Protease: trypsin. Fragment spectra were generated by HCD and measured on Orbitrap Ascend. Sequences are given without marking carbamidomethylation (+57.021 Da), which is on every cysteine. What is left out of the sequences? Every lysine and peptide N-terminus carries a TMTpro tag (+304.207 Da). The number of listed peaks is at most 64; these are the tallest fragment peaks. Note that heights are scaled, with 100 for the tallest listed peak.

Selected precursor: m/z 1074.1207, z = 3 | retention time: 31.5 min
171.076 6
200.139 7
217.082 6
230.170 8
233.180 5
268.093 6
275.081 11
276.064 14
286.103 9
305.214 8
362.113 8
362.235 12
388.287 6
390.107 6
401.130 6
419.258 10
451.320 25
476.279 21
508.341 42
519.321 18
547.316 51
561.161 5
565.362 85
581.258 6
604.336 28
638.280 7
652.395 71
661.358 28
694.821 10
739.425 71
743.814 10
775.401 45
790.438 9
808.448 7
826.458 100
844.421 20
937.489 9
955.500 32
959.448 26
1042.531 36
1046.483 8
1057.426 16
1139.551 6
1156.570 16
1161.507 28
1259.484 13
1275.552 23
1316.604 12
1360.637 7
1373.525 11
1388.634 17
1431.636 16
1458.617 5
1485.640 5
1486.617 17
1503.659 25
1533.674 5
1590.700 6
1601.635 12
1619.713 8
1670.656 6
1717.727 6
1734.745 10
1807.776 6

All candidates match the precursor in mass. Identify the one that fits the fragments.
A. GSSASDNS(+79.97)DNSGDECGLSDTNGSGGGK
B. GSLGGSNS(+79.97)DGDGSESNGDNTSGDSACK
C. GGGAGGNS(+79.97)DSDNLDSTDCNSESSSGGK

Answer: C (GGGAGGNS(+79.97)DSDNLDSTDCNSESSSGGK). Ion types: b and y; matched: 4 for A, 2 for B and 25 for C.

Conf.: 95%
Peak assignments: int TD = 217.082, int CN = 275.081, int DC = 276.064, whole tag = 305.214, int CNS = 362.113, b1 = 362.235, int DCN = 390.107, b2 = 419.258, y1 = 451.320, b3 = 476.279, y2 = 508.341, a4 = 519.321, b4 = 547.316, y3 = 565.362, b5 = 604.336, y4 = 652.395, b6 = 661.358, y5 = 739.425, b7 = 775.401, y6-H2O = 808.448, y6 = 826.458, b8-H3PO4 = 844.421, y7-H2O = 937.489, y7 = 955.500, b9-H3PO4 = 959.448, y8 = 1042.531, b10-H3PO4 = 1046.483, b9 = 1057.426, y9-NH3 = 1139.551, y9 = 1156.570, b11-H3PO4 = 1161.507, b11 = 1259.484, b12-H3PO4 = 1275.552, y10 = 1316.604, b12 = 1373.525, b13-H3PO4 = 1388.634, y11 = 1431.636, a13 = 1458.617, b13 = 1486.617, b14-H3PO4 = 1503.659, b15-H3PO4 = 1590.700, b14 = 1601.635, y13 = 1619.713, b15-H2O = 1670.656, y14-NH3 = 1717.727, y14 = 1734.745